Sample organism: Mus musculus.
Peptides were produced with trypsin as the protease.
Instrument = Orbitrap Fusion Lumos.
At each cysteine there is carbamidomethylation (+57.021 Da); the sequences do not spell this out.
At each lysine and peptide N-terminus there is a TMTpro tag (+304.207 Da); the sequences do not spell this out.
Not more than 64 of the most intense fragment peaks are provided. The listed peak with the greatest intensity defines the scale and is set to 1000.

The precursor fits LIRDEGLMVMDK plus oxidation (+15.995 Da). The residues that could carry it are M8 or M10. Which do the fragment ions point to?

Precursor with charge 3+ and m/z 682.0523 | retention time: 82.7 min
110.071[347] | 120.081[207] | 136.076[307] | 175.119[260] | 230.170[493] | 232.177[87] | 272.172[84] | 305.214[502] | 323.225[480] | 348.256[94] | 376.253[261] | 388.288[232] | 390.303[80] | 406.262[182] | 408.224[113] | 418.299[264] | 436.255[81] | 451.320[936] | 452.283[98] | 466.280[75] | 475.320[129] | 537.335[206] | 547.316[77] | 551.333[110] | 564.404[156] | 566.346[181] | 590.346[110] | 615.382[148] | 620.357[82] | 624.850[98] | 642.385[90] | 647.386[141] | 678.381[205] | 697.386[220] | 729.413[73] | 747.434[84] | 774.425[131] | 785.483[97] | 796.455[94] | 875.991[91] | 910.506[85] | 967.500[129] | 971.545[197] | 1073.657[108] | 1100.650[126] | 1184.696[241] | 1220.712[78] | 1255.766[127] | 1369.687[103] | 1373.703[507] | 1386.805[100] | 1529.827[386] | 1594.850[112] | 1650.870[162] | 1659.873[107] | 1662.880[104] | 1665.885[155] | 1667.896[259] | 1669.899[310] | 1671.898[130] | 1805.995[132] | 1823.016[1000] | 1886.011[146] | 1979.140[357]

It is on M8, making the peptide LIRDEGLM[+15.9949]VMDK. Agreement with b8++ at 624.850, y3+ at 697.386 and y4+ at 796.455 is found for M8 but not for M10.

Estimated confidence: 0.99
Labelled peaks:
305.21 intact tag
390.30 a1+
418.30 b1+
451.32 y1+
466.28 b5++
551.33 b7++
566.35 y2+
624.85 b8++
697.39 y3+
785.48 b4-NH3+
796.46 y4+
971.55 b6-NH3+
1184.70 b8-CH4SO+
1529.83 b11-CH4SO+